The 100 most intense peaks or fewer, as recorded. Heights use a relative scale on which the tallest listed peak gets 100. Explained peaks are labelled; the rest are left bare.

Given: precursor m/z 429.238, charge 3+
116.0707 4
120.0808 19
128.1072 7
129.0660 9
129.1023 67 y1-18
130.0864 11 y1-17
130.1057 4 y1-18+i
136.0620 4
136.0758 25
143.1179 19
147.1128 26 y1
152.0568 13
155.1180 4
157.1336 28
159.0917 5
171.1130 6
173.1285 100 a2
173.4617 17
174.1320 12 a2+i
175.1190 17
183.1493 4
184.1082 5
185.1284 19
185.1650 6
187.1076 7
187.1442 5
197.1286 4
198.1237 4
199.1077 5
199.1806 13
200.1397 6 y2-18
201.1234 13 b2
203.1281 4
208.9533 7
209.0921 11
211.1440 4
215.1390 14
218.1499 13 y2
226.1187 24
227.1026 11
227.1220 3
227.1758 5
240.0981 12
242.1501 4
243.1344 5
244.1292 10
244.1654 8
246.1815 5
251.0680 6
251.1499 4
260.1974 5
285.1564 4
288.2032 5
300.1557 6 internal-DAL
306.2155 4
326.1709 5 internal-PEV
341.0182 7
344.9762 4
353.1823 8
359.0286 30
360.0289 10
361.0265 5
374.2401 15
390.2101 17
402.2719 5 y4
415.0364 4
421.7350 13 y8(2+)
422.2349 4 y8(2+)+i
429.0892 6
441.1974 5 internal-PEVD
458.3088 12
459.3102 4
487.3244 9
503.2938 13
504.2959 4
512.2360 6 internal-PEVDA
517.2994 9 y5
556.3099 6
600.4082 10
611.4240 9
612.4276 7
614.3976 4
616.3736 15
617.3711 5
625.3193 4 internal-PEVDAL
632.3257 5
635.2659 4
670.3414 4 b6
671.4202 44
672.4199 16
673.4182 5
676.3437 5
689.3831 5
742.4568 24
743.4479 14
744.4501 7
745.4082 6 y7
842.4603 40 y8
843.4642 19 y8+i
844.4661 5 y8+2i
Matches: {"SIDKPEVDALAK": "99%"}
Mods: none; Chemical formula: C56H96N14O20; Theoretical neutral mass: 1284.6925 Da; Matched intensity: 34%; Bonds covered: 8 of 11; Neutral mass: 1284.692 Da; Residues whose order the peaks leave open: S1-I2, D3-K4, A9-L10

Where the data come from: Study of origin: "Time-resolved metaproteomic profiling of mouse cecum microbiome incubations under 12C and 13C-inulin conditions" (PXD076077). Digestion was done with trypsin. Spectra were recorded on Orbitrap Fusion using HCD fragmentation.